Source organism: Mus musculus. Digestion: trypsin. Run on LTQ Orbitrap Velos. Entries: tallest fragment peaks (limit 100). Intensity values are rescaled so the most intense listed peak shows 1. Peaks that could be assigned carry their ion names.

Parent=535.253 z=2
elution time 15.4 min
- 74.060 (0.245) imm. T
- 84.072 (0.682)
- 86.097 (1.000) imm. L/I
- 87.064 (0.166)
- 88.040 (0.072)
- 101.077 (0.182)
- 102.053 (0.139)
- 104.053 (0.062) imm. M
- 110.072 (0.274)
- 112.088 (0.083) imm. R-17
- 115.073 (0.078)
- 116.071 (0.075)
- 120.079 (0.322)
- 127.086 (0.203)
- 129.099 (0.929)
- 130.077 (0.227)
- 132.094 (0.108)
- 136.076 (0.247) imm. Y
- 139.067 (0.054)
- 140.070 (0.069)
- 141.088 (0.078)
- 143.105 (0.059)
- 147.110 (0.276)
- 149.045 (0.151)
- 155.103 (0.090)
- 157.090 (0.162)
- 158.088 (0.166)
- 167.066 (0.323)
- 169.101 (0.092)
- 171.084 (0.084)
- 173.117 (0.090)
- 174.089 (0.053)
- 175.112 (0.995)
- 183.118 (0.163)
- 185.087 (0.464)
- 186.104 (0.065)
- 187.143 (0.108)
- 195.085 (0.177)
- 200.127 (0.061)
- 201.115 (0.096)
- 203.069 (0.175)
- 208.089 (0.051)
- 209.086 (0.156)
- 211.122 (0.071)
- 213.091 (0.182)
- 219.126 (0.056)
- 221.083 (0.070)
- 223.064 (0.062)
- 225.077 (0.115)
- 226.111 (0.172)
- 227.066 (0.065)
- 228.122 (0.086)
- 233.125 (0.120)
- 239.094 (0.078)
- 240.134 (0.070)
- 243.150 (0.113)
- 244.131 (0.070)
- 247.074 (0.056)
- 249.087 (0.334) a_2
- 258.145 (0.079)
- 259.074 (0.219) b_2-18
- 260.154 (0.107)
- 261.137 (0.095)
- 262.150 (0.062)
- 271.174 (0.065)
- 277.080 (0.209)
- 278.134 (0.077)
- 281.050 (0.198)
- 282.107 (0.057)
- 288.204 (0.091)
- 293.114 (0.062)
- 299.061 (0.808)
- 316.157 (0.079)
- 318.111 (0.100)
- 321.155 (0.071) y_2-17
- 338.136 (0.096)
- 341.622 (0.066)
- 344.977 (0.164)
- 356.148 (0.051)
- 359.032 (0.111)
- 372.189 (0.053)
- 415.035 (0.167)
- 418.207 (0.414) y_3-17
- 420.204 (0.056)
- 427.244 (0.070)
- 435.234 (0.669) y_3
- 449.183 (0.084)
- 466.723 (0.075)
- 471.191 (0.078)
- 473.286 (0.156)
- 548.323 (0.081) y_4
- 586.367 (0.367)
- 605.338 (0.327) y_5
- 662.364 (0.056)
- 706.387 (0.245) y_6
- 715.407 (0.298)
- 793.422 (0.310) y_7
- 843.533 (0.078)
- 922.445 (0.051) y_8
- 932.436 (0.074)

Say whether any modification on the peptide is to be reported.
Yes, specifically oxidation on M1.

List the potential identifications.
M[+15.9949]ESTGLPYR [very high, 99%]

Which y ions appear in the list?
y3, y4, y5, y6, y7 and y8.

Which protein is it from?
Guanylate cyclase D (Gucy2d, A0A0U1RPR8), residues 1016 to 1024; the same sequence is also encoded elsewhere (other genes: 2).

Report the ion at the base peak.
The identity of the m/z 86.097 peak is imm. L/I: the immonium ion of leucine or isoleucine.